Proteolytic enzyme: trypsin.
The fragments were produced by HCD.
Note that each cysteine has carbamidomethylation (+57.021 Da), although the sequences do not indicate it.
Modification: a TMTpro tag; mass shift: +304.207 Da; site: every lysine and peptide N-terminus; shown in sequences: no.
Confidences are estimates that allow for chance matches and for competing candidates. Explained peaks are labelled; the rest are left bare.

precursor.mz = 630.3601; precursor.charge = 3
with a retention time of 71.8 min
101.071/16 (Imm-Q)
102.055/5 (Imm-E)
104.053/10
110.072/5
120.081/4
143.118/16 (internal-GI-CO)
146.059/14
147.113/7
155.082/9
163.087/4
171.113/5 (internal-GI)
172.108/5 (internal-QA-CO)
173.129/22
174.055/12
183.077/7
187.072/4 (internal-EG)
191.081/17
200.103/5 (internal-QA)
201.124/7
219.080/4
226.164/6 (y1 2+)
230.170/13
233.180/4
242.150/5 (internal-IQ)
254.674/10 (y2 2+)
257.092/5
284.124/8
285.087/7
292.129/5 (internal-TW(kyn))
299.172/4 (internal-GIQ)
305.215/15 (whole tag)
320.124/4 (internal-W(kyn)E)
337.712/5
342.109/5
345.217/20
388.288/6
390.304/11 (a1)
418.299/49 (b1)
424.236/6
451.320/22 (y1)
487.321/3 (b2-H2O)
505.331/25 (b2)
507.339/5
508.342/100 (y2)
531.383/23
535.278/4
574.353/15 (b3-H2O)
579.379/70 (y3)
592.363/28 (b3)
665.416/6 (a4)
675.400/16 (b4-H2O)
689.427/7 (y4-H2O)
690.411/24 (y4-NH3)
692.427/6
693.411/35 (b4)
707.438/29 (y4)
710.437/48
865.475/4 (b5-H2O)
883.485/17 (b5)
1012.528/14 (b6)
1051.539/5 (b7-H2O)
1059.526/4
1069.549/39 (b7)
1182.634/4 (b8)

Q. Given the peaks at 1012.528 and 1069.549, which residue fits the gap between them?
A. Delta = 57.021; match: glycine (G) (residue mass 57.021).

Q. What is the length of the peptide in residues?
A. Its length is 12 residues.

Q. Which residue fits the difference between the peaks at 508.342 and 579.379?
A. Gap 71.037: alanine (A), residue mass 71.037.

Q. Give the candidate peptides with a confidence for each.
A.
1. LSSTW(kyn)EGIQAGK (90%)

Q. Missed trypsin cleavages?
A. None were missed.

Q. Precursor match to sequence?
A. By calculation the m/z is 630.3590, which means an error of +1.8 ppm.

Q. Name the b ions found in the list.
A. b1, b2, b3, b4, b5, b6, b7 and b8.